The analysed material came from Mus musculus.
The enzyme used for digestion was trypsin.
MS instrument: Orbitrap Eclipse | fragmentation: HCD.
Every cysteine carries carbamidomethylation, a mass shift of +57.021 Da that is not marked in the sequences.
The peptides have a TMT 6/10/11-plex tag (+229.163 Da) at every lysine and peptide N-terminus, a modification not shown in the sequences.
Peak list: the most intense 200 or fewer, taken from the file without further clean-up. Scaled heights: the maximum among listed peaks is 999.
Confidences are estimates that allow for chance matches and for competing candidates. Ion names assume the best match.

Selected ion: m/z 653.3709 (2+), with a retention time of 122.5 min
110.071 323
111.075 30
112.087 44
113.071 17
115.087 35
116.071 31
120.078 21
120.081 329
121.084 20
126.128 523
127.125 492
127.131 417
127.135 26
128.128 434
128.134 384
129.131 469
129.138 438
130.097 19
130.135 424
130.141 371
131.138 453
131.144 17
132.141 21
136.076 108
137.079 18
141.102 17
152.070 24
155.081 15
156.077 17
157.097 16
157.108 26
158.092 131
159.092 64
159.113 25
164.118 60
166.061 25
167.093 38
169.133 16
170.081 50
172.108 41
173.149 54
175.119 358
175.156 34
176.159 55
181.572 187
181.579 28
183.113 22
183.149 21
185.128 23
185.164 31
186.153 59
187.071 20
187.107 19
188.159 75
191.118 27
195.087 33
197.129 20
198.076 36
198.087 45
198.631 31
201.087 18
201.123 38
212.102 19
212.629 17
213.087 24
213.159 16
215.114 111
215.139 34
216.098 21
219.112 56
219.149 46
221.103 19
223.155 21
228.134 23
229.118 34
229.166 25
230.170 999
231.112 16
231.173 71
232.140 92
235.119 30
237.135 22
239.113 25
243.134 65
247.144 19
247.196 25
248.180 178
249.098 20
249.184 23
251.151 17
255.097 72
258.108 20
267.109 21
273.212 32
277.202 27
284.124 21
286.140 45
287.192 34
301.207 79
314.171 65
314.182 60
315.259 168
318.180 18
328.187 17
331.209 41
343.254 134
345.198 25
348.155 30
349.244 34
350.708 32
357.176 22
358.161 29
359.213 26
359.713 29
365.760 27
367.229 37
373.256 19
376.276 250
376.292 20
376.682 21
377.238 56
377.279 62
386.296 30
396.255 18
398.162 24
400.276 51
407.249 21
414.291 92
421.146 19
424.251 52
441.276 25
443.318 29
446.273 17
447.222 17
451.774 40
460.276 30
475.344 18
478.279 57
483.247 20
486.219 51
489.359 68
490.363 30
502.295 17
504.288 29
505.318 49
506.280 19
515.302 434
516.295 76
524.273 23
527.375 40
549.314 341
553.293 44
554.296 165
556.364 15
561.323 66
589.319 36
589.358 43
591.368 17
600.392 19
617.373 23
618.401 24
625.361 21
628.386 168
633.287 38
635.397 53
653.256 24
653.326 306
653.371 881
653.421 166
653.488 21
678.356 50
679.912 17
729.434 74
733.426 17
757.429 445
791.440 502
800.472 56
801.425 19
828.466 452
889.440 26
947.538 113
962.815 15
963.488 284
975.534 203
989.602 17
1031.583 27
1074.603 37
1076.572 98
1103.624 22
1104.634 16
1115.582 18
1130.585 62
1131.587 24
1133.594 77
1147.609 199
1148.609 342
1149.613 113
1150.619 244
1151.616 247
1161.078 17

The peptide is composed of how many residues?
10 residues long.

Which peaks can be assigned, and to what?
175.119 y1, 232.140 y2, 331.209 y3, 478.279 y4, 549.314 y5, 678.356 y6, 791.440 y7, 963.488 y9, 343.254 b1, 400.276 b2, 515.302 b3, 628.386 b4, 757.429 b5, 828.466 b6, 975.534 b7, 1074.603 b8, 157.108 y1-18, 158.092 y1-17, 215.114 y2-17, 314.182 y3-17, 889.440 y8-17, 315.259 a1, 600.392 a4, 729.434 a5, 800.472 a6, 947.538 a7, 653.371 parent^2, 157.097 int(VG), 191.118 int(AF-28), 201.087 int(Q(deam)A), 201.123 int(DL-28), 215.139 int(LQ(deam)-28), 219.112 int(AF), 219.149 int(FV-28), 229.118 int(DL), 243.134 int(LQ(deam)), 247.144 int(FV), 286.140 int(GDL), 314.171 int(LQ(deam)A), 318.180 int(AFV), 348.155 int(Q(deam)AF), 358.161 int(DLQ(deam)), 447.222 int(Q(deam)AFV), 112.087 immonium R-17, 120.081 immonium F, 230.170 intact tag, 126.128 tag reporter, 127.125 tag reporter, 127.131 tag reporter, 127.135 tag reporter, 128.128 tag reporter, 128.134 tag reporter, 129.131 tag reporter, 129.138 tag reporter, 130.135 tag reporter, 130.141 tag reporter, 131.138 tag reporter, 131.144 tag reporter, 121.084 immonium F 13C, 132.141 tag reporter 13C, 231.173 intact tag 13C

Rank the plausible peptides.
IGDLQ(deam)AFVGR
Posterior probability: 99%

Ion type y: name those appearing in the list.
y1, y2, y3, y4, y5, y6, y7 and y9.

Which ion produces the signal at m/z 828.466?
m/z 828.466 is assigned as b6, that is, the first 6 residues (IGDLQA), charge 1+.

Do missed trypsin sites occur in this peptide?
No site was missed.